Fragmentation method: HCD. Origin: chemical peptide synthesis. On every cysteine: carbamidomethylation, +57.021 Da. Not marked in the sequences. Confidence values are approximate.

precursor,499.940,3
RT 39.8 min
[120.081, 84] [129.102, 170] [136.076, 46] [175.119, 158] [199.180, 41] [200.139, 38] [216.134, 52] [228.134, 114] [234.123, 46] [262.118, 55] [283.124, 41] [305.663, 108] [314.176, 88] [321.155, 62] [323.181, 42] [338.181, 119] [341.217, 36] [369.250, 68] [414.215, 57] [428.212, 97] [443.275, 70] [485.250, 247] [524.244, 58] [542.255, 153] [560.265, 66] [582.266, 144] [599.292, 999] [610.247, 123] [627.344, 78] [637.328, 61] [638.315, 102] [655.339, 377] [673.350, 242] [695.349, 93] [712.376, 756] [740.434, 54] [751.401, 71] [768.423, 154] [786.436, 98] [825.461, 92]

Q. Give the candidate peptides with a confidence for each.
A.
- ETSKNILINFYR [0.99]

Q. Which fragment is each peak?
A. F immonium at 120.08, Y immonium at 136.08, y1 at 175.12, int(NI-28) at 200.14, int(SK) at 216.13, int(NI) at 228.13, int(NF-28) at 234.12, int(NF) at 262.12, y2-17 at 321.16, y2 at 338.18, int(NIL) at 341.22, b4-18 at 428.21, y3 at 485.25, b5-18 at 542.26, b5 at 560.27, y4-17 at 582.27, y4 at 599.29, b6-18 at 655.34, b6 at 673.35, y5-17 at 695.35, y5 at 712.38, b7-18 at 768.42, b7 at 786.44, y6 at 825.46

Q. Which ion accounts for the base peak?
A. The identity of the m/z 599.292 peak is y4: the last 4 residues (NFYR), charge 1+.

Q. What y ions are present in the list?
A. y1, y2, y3, y4, y5 and y6.

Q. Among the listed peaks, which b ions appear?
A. b5, b6 and b7.

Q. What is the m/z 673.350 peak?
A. The peak at m/z 673.350 is b6: the first 6 residues (ETSKNI), charge 1+.